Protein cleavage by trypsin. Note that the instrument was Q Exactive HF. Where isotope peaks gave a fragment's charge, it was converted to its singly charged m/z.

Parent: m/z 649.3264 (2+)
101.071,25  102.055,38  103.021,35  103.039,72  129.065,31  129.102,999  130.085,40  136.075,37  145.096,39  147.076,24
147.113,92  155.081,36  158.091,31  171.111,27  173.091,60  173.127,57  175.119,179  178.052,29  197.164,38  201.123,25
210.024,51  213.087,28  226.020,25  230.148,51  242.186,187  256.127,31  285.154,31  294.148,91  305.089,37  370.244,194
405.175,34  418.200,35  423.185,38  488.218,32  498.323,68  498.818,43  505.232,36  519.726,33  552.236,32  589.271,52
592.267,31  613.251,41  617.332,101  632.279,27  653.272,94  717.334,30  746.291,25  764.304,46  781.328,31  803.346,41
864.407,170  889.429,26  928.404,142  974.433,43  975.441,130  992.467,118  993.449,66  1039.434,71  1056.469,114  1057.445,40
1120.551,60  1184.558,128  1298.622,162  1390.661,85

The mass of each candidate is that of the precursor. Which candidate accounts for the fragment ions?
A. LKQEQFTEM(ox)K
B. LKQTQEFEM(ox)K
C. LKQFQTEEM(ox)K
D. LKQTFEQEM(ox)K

Candidate C.

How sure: firm
Labelled peaks: 129.102 is y1-H2O | 370.244 is b3 | 242.186 is b2 | 864.407 is y7-CH4SO | 928.404 is y7 | 1184.558 is y9 | 992.467 is y8-CH4SO | 1056.469 is y8 | 653.272 is y5 | 147.113 is y1 | 294.148 is y2 | 1039.434 is y8-NH3 | 230.148 is y2-CH4SO | 764.304 is y6-NH3 | 130.085 is y1-NH3 | 102.055 is immonium E | 423.185 is y3 | 405.175 is y3-H2O | 519.726 is y8-H2O^2+ | 552.236 is y4 | 781.328 is y6 | 717.334 is y6-CH4SO | 101.071 is immonium Q